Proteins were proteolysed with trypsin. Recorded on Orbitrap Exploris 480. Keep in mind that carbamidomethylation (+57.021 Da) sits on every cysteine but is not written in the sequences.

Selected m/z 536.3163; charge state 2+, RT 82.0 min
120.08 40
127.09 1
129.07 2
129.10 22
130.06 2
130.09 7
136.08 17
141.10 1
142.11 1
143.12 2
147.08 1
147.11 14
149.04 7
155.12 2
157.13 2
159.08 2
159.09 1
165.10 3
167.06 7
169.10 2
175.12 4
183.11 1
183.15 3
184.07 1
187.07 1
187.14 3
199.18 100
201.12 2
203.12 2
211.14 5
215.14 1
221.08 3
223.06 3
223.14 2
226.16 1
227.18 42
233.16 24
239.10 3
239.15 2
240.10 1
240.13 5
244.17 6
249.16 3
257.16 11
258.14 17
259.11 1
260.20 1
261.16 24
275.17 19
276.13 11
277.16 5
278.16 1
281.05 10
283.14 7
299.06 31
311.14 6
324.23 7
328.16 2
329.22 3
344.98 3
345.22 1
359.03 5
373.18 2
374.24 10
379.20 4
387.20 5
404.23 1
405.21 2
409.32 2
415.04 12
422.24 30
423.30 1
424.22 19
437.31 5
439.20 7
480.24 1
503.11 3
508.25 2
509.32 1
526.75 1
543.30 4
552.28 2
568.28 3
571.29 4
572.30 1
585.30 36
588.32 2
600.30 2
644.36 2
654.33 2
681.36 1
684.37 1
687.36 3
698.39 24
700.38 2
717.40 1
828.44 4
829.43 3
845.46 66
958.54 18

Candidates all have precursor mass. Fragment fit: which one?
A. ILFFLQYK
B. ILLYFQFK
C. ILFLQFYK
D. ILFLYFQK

D, that is, ILFLYFQK. Matched b and y ions per candidate: 6 for A, 5 for B, 7 for C and 9 for D.

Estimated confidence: 99%
Peak identities: 120.08 F immonium, 129.10 y1-H2O, 130.09 y1-NH3, 136.08 Y immonium, 147.11 y1, 199.18 a2, 227.18 b2, 233.16 int. LF-CO, 249.16 int. LY-CO, 257.16 y2-H2O, 258.14 y2-NH3, 261.16 int. LF, 275.17 y2, 276.13 int. FQ, 277.16 int. LY, 283.14 int. YF-CO, 311.14 int. YF, 374.24 b3, 404.23 y3-H2O, 405.21 y3-NH3, 422.24 y3, 424.22 int. FLY, 439.20 int. YFQ, 552.28 int. LYFQ, 568.28 y4-NH3, 571.29 int. FLYF, 585.30 y4, 681.36 y5-NH3, 698.39 y5, 828.44 y6-NH3, 845.46 y6, 958.54 y7